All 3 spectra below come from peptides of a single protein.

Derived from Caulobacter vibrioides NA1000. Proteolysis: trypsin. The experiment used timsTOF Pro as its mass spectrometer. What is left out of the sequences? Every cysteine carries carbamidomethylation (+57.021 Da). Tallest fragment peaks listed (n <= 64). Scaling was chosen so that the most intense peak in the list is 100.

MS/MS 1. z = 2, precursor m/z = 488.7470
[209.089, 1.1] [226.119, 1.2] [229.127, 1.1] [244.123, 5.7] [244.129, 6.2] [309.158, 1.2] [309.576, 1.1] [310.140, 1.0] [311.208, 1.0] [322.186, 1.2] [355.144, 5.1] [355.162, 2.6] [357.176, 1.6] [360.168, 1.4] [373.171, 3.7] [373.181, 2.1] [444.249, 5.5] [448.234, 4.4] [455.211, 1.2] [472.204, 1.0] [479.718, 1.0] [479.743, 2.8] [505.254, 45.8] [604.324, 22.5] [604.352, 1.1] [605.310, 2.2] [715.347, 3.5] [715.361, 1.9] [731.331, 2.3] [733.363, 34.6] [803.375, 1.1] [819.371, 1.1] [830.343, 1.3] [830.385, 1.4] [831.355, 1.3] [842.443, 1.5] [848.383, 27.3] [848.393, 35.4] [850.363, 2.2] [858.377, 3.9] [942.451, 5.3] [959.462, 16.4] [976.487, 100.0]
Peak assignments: y4 at 448.234 | y5 +G at 505.254 | y6 +V at 604.324 | y7 +E at 733.363 | y8 +D at 848.393 | b2 +KD at 244.129 | b3 +E at 373.171 | b7 at 731.331 | y2-NH3 at 229.127 | y3-NH3 at 360.168 | y7-H2O at 715.361 | y8-H2O at 830.385 | b2-H2O at 226.119 | b3-H2O at 355.162 | b4-NH3 at 455.211 | p-H2O++ at 479.743 | p at 976.487 | int EVGA at 357.176
Shortlist:
#1 KDEVGAMAR: almost certain

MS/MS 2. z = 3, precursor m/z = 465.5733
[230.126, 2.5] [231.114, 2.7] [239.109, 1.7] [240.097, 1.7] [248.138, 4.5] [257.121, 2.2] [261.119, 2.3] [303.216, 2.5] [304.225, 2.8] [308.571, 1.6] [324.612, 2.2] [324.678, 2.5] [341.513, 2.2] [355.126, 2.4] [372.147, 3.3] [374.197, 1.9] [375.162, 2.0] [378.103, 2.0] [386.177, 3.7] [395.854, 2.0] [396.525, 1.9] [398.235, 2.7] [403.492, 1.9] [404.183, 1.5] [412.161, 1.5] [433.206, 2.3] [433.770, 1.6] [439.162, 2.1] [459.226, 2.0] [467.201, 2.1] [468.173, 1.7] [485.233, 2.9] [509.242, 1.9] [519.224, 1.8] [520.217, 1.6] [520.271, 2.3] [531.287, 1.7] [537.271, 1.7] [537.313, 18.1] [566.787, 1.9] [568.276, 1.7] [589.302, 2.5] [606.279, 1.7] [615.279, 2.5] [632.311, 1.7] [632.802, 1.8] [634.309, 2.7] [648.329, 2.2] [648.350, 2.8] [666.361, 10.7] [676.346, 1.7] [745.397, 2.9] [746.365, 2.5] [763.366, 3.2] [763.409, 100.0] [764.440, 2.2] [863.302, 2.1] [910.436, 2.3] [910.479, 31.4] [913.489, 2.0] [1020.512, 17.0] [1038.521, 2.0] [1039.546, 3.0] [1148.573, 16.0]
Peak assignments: y2 +KR at 303.216 | y4 +AY at 537.313 | y5 +E at 666.361 | y6 +P at 763.409 | y7 +F at 910.479 | y8 +Q at 1038.521 | b4 at 485.233 | b5 +F at 632.311 | y5-H2O at 648.350 | y5-H2O++ at 324.678 | y6-H2O at 745.397 | y8-H2O at 1020.512 | y9-H2O at 1148.573 | y10-NH3++ at 632.802 | b5-NH3 at 615.279 | int PEAYK at 589.302
Shortlist:
#1 LDQQFPEAYKR: almost certain

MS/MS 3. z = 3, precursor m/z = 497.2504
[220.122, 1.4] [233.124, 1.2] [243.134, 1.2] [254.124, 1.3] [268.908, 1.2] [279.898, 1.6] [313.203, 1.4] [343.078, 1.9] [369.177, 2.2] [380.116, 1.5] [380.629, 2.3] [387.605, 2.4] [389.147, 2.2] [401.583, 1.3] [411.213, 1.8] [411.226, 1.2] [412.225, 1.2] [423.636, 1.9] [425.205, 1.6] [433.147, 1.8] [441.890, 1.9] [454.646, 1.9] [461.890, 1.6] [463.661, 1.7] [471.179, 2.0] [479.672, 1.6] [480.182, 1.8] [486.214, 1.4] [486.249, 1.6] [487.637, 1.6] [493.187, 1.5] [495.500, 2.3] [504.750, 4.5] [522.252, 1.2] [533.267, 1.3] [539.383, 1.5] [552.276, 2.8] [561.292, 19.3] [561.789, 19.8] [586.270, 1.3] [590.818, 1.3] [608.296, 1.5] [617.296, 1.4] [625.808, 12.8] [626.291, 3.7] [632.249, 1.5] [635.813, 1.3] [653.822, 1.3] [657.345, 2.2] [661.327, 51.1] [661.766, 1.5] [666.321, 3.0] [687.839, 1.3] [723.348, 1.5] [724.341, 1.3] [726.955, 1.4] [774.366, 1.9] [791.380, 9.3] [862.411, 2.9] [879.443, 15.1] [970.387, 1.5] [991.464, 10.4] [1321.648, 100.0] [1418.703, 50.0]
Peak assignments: y7 at 879.443 | y8++ +E at 504.750 | y9++ +L at 561.292 | y10++ +E at 625.808 | y11 +A at 1321.648 | y11++ at 661.327 | y12 +P at 1418.703 | b4 at 369.177 | y6-NH3 at 791.380 | y7-NH3 at 862.411 | y8-NH3 at 991.464 | y10-NH3++ at 617.296 | int EL at 243.134 | int PAEL at 411.226 | y9++ isotope at 561.789
Shortlist:
#1 APAELEASEFNRR: almost certain

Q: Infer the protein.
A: Methyl-accepting chemotaxis protein (CCNA_00348, A0A0H3C535).

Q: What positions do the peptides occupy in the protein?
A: APAELEASEFNRR (49-61), KDEVGAMAR (242-250), LDQQFPEAYKR (317-327).

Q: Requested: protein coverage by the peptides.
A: The peptides cover 33 of the 667 residues, i.e. 5%.